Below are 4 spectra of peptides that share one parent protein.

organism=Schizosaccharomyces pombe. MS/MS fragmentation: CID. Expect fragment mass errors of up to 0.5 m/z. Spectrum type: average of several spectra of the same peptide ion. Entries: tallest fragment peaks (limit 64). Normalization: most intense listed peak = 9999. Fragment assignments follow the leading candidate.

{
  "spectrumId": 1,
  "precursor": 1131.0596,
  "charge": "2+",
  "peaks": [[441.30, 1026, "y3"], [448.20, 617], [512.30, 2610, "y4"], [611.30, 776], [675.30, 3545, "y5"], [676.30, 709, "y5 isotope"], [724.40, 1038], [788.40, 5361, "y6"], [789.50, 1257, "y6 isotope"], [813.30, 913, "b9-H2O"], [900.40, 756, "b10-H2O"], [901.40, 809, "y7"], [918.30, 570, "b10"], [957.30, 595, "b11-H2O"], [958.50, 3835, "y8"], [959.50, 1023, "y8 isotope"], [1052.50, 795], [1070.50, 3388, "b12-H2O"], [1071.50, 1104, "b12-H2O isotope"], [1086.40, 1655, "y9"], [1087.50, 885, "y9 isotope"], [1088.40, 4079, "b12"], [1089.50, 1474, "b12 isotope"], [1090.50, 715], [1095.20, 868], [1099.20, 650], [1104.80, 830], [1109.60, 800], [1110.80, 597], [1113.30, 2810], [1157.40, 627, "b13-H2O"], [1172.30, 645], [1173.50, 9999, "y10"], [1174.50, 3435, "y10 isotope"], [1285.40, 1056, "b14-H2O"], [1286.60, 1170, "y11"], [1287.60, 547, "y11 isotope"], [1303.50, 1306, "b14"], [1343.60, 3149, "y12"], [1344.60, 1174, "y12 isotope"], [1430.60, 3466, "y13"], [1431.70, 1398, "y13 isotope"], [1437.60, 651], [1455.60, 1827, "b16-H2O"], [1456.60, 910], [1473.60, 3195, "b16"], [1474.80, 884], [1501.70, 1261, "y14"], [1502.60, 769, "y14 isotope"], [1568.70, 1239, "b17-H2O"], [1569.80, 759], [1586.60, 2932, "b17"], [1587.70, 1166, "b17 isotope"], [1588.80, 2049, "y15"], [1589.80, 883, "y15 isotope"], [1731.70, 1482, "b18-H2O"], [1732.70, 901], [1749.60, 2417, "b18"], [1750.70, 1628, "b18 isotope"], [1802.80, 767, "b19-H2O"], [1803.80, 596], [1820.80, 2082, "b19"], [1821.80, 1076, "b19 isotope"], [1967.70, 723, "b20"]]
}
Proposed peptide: AAETATQSASGISQGILYAM[Oxidation]FK (firm)

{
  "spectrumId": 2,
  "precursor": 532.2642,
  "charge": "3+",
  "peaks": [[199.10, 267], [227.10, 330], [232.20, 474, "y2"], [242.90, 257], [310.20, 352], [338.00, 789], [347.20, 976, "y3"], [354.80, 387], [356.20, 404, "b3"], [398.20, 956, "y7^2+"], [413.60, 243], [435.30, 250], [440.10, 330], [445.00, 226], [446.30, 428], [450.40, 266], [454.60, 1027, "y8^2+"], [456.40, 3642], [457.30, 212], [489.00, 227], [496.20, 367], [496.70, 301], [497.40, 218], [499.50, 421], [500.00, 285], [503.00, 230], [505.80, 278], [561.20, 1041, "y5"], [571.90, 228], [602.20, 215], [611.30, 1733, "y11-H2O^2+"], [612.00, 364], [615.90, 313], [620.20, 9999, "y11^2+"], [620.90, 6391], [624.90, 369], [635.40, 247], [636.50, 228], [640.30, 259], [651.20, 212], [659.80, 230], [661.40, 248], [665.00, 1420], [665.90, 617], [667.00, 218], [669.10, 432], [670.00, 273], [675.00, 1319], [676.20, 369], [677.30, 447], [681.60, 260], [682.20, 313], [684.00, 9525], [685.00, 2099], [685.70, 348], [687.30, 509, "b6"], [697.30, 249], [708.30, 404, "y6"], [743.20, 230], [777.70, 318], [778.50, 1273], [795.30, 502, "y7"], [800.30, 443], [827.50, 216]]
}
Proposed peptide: ELIPSFLSM[Oxidation]DVDGR (firm)

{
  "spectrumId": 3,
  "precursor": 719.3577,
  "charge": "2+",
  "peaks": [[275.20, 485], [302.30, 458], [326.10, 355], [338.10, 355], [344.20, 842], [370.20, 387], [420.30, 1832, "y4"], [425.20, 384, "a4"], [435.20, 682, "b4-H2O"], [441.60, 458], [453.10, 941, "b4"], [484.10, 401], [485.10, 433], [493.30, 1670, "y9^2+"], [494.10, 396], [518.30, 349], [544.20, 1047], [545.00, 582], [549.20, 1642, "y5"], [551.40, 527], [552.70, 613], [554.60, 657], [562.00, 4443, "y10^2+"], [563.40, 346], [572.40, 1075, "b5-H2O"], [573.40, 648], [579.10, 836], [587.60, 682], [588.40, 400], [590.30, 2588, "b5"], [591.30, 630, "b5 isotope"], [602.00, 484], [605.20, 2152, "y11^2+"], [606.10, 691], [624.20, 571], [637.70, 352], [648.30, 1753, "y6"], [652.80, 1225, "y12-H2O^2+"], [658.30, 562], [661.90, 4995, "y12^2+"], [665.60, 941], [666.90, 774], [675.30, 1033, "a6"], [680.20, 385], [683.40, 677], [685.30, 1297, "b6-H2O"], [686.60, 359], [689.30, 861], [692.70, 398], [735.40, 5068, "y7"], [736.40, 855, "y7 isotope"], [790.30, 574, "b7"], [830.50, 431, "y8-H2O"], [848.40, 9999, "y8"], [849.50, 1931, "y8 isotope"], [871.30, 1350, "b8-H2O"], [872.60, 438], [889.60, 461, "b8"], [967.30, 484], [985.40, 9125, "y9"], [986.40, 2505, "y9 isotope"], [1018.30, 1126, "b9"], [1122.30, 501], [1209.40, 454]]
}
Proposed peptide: DLSHHLSVESASR (firm)

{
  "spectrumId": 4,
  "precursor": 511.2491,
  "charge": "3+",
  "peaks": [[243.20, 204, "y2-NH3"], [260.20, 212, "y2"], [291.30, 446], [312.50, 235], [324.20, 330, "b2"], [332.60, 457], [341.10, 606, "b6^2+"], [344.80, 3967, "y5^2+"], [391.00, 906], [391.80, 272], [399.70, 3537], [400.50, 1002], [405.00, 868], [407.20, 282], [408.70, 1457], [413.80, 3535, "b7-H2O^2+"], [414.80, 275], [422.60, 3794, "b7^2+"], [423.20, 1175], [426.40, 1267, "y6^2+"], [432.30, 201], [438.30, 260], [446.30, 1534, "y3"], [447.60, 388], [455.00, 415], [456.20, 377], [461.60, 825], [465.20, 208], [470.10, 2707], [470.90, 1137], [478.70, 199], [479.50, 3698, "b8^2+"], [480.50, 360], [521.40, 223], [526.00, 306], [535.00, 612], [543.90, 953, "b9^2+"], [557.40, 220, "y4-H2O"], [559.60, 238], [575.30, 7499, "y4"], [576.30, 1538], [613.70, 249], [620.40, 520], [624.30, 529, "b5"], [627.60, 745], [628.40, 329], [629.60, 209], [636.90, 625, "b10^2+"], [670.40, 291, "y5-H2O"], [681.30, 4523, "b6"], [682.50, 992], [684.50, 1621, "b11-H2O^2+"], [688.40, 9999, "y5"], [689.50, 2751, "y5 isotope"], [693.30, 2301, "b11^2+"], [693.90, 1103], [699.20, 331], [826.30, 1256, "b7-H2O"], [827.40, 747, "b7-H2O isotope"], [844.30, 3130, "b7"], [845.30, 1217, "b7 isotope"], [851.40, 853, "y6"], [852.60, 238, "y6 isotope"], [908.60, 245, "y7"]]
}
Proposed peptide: HWGQDGYLEWLK (firm)

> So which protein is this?
Aromatic amino acid aminotransferase C56E4.03 (SPAC56E4.03, O14192).

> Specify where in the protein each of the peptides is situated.
DLSHHLSVESASR (7-19), ELIPSFLSMDVDGR (275-288), AAETATQSASGISQGILYAMFK (321-342), HWGQDGYLEWLK (343-354).

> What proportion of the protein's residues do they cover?
61 of its 474 residues (13%).